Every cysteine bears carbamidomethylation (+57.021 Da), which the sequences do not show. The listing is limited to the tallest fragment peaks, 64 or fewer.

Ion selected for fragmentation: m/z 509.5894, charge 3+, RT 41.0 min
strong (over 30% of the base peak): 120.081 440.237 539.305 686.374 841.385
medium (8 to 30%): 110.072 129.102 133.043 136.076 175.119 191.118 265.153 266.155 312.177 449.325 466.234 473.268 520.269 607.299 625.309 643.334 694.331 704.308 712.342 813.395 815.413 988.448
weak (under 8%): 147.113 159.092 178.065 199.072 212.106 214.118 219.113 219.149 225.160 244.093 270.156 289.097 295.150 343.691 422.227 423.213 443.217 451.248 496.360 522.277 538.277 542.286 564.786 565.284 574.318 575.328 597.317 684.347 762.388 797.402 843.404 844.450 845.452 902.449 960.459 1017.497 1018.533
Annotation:
  175.119 y1 +R
  312.177 y2 +H
  440.237 y3 +Q
  539.305 y4 +V
  270.156 y4++
  686.374 y5 +F
  343.691 y5++
  815.413 y6 +E
  902.449 y7 +S
  451.248 b3 +RFF
  538.277 b4 +S
  625.309 b5 +S
  712.342 b6 +S
  841.385 b7 +E
  988.448 b8 +F
  295.150 y2-NH3
  422.227 y3-H2O
  423.213 y3-NH3
  212.106 y3-NH3++
  522.277 y4-NH3
  797.402 y6-H2O
  443.217 y7-NH3++
  520.269 b4-H2O
  607.299 b5-H2O
  694.331 b6-H2O
  597.317 a5
  684.347 a6
  813.395 a7
  960.459 a8
  110.072 imm H
  120.081 imm F
ID: RFFSSSEFVQHR
Assignment confidence: 99%
Close rivals: none in contention
Formula: C69H99N21O19; Monoisotopic mass: 1525.7426 Da; Error: +2.5 ppm; Backbone bonds with an ion: 9 of 11; Source protein: Zinc finger protein 319 (ZNF319, Q9P2F9); Location: 466-477; Organism: Homo sapiens; Residues the ladder does not order: R1-F3

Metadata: Sample: Homo sapiens. Proteins were proteolysed with trypsin. Fragmentation technique: HCD.